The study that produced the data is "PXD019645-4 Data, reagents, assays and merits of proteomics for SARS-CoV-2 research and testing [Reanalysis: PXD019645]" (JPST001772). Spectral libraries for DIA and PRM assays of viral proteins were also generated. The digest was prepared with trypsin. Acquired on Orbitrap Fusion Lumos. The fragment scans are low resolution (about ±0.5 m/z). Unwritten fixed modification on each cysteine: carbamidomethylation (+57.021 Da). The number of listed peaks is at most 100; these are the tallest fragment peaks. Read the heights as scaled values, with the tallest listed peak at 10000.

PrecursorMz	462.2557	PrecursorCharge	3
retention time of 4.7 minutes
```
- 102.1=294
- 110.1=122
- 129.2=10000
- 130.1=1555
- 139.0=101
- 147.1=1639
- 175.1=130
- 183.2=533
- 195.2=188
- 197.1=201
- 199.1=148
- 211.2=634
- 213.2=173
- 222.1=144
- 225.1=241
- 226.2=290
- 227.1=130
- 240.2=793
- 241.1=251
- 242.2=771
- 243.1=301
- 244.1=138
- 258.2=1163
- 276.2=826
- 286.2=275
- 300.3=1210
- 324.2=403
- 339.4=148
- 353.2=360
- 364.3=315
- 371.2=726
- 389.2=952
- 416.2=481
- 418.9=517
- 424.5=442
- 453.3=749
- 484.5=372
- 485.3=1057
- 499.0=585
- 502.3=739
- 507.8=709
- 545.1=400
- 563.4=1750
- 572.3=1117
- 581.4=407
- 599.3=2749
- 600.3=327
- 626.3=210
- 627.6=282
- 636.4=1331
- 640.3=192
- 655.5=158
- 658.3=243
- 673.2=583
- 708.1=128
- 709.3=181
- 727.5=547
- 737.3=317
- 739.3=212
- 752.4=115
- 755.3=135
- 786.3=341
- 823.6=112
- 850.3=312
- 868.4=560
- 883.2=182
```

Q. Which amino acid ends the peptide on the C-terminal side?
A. K, lysine.

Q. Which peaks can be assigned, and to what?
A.
147.1	y(1) +K
502.3	y(4) +ELL
727.5	y(6) +PK
364.3	y(6)^2+
599.3	y(11)^2+
627.6	y(12)^2+ +G
276.2	b(3) +MGS
658.3	b(7)
755.3	b(8) +P
563.4	b(11)^2+ +KEL
129.2	y(1)-18
242.2	y(2)-18
485.3	y(4)-17
258.2	b(3)-18
737.3	b(8)-18

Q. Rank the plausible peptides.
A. MGSGPIDPKELLK (good); else EEINLQRNIAGK (speculative)
The evidence is split between these peptides.

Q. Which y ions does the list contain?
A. y1, y4, y6, y11 and y12.

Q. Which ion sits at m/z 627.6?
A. m/z 627.6, ion y(12)^2+, the last 12 residues (GSGPIDPKELLK), charge 2+.

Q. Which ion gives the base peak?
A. The identity of the m/z 129.2 peak is y(1)-18: the last residue (K), charge 1+ after loss of water.

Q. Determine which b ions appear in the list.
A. b3, b7, b8 and b11.